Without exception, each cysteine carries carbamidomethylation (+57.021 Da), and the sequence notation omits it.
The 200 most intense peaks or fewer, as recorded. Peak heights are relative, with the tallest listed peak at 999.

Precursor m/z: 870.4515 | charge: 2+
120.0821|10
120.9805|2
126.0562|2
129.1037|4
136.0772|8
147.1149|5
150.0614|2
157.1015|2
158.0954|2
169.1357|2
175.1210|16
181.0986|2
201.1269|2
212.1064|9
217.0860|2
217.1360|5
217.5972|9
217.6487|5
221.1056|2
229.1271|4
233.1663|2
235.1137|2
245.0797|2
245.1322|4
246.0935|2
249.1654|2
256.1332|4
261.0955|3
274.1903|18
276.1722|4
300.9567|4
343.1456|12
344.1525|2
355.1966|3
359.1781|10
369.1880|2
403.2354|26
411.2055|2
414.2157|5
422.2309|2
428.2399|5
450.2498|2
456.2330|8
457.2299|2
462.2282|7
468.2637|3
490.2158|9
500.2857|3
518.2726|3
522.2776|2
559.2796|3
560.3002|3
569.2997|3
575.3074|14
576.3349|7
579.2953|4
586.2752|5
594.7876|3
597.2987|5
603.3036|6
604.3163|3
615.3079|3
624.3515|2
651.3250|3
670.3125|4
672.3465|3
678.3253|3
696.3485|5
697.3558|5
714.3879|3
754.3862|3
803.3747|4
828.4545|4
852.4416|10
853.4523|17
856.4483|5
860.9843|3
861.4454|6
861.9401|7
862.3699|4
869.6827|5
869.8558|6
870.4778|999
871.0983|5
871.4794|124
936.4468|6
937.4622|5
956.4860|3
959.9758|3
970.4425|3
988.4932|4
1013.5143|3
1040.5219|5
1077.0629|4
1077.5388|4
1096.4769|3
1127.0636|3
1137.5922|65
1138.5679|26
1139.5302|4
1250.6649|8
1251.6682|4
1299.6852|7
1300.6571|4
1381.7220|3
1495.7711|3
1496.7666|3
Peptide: FPNMLPSTFETQSLK
Est. probability: 99%
PTMs: none; Precursor mass error: +16.3 ppm; Explained intensity: 13%; Bonds covered: 8 of 14; Source protein: Mitochondrial proton/calcium exchanger protein (LETM1, O95202); Organism: Homo sapiens; Peptide ends: one end was not made by the enzyme
Ion assignments: 120.08 [imm. F], 129.10 [y1-H2O], 147.11 [y1], 217.14 [a2], 245.13 [b2], 343.15 [int(PNM)], 344.15 [int(PNM) isotope], 359.18 [b3], 456.23 [int(PNML)], 490.22 [b4], 560.30 [y10-H2O++], 569.30 [y10++], 575.31 [a5], 576.33 [y5], 586.28 [b5-NH3], 603.30 [b5], 852.44 [y7], 861.45 [precursor-H2O++], 861.94 [precursor-H2O++ isotope], 1040.52 [y9], 1137.59 [y10], 1250.66 [y11], 1251.67 [y11 isotope], 1381.72 [y12], 1495.77 [y13], 1496.77 [y13 isotope]

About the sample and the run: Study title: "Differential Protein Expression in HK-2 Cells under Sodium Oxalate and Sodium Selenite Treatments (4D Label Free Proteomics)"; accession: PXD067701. Sample origin: Homo sapiens. Digestion of the proteins employed trypsin. These are HCD spectra acquired on Q Exactive.